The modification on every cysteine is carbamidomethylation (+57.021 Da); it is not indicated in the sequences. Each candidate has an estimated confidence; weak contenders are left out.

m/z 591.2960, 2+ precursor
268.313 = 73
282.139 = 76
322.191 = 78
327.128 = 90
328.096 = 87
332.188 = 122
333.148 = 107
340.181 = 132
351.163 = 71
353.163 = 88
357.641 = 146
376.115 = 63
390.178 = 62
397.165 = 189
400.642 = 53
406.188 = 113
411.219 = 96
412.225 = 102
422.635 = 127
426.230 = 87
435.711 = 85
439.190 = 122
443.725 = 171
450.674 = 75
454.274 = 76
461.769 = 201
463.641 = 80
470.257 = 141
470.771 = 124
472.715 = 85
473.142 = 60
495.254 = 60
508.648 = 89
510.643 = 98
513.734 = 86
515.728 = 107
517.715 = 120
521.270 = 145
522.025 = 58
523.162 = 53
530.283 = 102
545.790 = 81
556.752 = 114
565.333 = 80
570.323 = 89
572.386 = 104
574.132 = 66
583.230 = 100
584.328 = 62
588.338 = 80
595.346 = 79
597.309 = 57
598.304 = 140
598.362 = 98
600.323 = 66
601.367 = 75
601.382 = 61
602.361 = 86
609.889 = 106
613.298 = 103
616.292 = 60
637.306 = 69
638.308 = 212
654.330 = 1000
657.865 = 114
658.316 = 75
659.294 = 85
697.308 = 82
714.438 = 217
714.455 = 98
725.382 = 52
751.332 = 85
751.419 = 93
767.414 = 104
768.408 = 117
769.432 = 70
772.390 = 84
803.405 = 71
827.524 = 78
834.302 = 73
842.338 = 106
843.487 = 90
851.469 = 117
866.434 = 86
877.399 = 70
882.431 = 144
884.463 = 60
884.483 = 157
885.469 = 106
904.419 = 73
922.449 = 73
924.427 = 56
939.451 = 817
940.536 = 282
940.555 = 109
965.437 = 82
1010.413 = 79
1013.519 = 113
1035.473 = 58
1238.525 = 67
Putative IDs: {"ELGDLGQFFR": "secure"}
Chemical formula: C54H80N14O16
Error: -8.6 ppm
Bonds covered: 6 of 9
Order taken from the database: E1-L2, Q7-F8, F9-R10
Interpreted peaks:
- 282.139: b3-H2O
- 322.191: y2
- 397.165: b4-H2O
- 597.309: y4
- 637.306: y5-NH3
- 654.330: y5
- 767.414: y6
- 882.431: y7
- 922.449: y8-NH3
- 939.451: y8

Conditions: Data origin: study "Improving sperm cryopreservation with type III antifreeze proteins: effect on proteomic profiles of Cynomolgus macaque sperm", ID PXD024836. The sample: organism: Macaca fascicularis; material: sperm. The proteins underwent trypsin digestion. Instrument | timsTOF Pro.